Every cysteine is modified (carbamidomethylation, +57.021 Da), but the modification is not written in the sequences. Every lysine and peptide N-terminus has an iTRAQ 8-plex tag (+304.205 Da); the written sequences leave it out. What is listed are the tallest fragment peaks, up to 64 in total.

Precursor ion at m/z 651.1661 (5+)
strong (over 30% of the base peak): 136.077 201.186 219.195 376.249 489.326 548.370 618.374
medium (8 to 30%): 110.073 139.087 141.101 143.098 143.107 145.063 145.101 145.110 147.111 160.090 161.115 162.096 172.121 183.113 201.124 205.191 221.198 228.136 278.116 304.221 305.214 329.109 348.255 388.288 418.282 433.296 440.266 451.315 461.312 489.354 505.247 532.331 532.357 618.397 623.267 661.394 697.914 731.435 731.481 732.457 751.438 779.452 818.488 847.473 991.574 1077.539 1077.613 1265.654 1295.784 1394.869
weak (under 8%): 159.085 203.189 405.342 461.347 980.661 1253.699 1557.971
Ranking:
1) ALELSGSDLGGYNLYVDEAKPK 0.90
Mods: only the fixed ones | Elemental formula: C125[13C]21H235N34[15N]3O45 | Error: +2.7 ppm | Backbone bonds with an ion: 10 of 21 | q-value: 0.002 | Protein: Nucleolin 1 (Os08g0192900, Q6Z1C0) | Protein's organism: Oryza sativa | Residues the ladder does not order: L4-S5, G6-L14, D17-A19
Fragment matches: imm. Y (136.077), int. LS-H2O (183.113), int. LS (201.124), whole tag (305.214), a1 (348.255), b1 (376.249), y1 (451.315), a2 (461.347), b2 (489.326), y2 (548.370), b3 (618.374), y7(2+) (697.914), y8(2+) (779.452), b5 (818.488), y3 (980.661), y6 (1295.784), y7 (1394.869)

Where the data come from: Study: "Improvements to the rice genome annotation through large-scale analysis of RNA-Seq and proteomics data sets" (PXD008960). Taxon: Oryza sativa. For digestion, trypsin was used.